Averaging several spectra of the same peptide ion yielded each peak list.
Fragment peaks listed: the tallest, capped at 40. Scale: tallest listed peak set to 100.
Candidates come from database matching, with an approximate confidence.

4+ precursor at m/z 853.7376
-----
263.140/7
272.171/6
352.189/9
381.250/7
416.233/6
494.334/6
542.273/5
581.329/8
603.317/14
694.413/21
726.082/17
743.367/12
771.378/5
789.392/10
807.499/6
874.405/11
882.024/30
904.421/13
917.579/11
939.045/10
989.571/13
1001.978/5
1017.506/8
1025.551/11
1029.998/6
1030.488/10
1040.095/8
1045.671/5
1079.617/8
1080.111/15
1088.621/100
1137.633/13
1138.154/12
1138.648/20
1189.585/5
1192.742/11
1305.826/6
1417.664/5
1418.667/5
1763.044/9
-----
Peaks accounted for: y20++ (1088.621) | y16++ (882.024) | b7 (694.413) | y21++ isotope (1138.648) | y20+++ (726.082) | y20-NH3++ (1080.111) | b11 (1137.633) | y18++ (989.571) | y21++ (1138.154) | y8 (917.579) | y10 (1192.742) | y17++ (939.045) | y16 (1763.044) | y20-H2O++ (1079.617) | y19++ (1040.095) | b6 (581.329) | int(PIGI) (381.250) | int(PIGII) (494.334) | b8 (807.499) | y11 (1305.826) | y9 (1045.671)
Ranked matches:
#1 IAEPIGIIC[+57.0215]GIVPTTNPTSTAIFKSLISLKTR (prob. 90%)
Modified residues: carbamidomethylation on C9; Theoretical neutral mass: 3410.9211 Da; Matched intensity: 69%; Bond coverage: 13 of 31; Source protein: Bifunctional aldehyde-alcohol dehydrogenase AdhE (adhE, P0A9Q7); Order not shown by the fragments: I1-G6, C9-I11, P17-A21, S25-R32

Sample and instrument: The biological material was derived from Escherichia coli. Fragment ions were generated by HCD.